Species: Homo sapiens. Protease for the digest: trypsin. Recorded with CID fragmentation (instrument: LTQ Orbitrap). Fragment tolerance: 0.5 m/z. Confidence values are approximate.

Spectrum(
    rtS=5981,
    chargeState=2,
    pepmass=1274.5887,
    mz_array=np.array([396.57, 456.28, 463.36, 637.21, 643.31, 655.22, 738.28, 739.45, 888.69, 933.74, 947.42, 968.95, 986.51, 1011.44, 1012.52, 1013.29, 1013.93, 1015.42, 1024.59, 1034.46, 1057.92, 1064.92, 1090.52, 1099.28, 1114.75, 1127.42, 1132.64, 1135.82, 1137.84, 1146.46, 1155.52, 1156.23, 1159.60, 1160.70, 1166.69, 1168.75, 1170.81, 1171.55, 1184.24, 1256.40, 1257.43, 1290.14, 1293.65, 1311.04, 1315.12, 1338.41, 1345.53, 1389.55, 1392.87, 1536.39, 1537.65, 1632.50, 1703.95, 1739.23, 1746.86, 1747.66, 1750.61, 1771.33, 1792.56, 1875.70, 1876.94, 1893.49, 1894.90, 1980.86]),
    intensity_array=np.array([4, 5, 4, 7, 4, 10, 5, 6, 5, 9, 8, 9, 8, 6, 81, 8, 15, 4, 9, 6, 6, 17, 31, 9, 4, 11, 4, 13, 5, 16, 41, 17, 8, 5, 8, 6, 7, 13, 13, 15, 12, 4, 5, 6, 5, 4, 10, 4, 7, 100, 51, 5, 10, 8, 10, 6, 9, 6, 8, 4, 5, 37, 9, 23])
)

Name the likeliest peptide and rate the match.
DQMEYMLQNHVFPLFSSELGY [secure, 99%]

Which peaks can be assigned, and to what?
y6+ (655.22) | y9+ (1012.52) | y10+ (1159.60) | y15+ (1750.61) | b11+ (1389.55) | b12+ (1536.39) | b14+ (1746.86) | b15+ (1893.49) | b15++ (947.42) | b16+ (1980.86) | b17++ (1034.46) | b18++ (1099.28) | b19++ (1155.52) | b20++ (1184.24) | y6-H2O+ (637.21) | y17-H2O++ (1013.93) | b15-H2O+ (1875.70) | a8+ (1011.44) | y10+ isotope (1160.70)

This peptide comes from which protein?
Importin-7 (IPO7, O95373), residues 451 to 471.